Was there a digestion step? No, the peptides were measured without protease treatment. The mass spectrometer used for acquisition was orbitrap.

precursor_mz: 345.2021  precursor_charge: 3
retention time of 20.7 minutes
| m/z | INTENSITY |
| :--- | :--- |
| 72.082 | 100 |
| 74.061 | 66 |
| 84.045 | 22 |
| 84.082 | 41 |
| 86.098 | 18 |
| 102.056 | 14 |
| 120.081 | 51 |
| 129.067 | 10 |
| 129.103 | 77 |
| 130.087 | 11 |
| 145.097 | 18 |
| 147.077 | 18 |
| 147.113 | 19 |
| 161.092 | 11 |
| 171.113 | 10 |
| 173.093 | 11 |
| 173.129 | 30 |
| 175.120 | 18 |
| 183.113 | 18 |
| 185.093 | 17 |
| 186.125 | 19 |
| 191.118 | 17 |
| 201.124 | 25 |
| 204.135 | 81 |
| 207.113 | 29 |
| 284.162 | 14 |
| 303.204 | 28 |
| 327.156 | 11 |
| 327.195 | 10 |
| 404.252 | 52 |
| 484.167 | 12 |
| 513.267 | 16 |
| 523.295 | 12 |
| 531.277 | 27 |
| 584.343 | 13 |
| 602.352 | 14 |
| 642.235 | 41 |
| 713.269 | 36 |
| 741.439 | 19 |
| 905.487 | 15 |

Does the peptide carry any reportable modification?
Modifications to report: none.

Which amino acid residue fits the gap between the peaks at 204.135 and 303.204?
Gap of 99.069 observed, consistent with residue mass 99.068 for valine (V).

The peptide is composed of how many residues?
It contains 10 residues.

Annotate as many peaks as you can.
147.113 → y1 +K
74.061 → y1^2
204.135 → y2 +G
303.204 → y3 +V
404.252 → y4 +T
173.093 → b2 +TA
531.277 → b5 +KET
129.103 → y1-H2O
130.087 → y1-NH3
186.125 → y2-H2O
284.162 → b3-NH3
513.267 → b5-H2O
145.097 → a2
173.129 → int(TV-CO)
183.113 → int(TV-H2O)
201.124 → int(TV)
72.082 → imm(V)
84.045 → imm(E-H2O)
84.082 → imm(K-NH3)
102.056 → imm(E)

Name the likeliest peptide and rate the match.
1) TAKETVTVGK	confident

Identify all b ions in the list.
b2 and b5.

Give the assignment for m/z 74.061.
m/z 74.061 corresponds to y1^2, i.e. the last residue (K), charge 2+.